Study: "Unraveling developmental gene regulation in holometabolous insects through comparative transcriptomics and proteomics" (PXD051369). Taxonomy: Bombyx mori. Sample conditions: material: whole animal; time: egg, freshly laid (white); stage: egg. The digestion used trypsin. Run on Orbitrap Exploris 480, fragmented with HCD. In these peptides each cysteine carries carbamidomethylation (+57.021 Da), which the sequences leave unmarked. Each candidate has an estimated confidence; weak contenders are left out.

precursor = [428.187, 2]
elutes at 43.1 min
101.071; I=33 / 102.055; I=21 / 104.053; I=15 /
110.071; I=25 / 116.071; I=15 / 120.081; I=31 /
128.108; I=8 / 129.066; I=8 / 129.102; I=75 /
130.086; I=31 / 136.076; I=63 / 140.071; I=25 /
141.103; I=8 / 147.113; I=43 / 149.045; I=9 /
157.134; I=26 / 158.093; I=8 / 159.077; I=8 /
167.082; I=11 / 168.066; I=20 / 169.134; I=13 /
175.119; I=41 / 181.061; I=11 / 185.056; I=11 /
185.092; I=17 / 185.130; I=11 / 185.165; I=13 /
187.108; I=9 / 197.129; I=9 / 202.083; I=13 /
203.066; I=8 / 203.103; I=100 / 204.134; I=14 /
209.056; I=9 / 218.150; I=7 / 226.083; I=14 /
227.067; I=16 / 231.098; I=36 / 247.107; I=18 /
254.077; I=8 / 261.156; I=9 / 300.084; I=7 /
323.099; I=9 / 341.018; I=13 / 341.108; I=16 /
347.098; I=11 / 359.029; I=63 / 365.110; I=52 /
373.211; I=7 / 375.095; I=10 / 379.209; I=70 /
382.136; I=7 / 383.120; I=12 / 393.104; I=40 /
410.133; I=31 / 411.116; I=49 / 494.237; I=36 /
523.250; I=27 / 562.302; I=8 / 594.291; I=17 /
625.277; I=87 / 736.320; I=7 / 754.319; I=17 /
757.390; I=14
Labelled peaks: 175.119 y_1 | 379.209 y_3 | 494.237 y_4 | 625.277 y_5 | 754.319 y_6 | 231.098 b_2 | 158.093 y_1-NH3 | 203.103 a_2 | 102.055 imm(E) | 104.053 imm(M) | 120.081 imm(F)
Top candidate: TEMDGFR (99%)
Calculated monoisotopic mass: 854.3593 Da | Source protein: UDP-glucose:glycoprotein glucosyltransferase (A0A8R2R505) | Residues: 1393-1399 | Taxon: Bombyx mori | Observed mass: 854.359 Da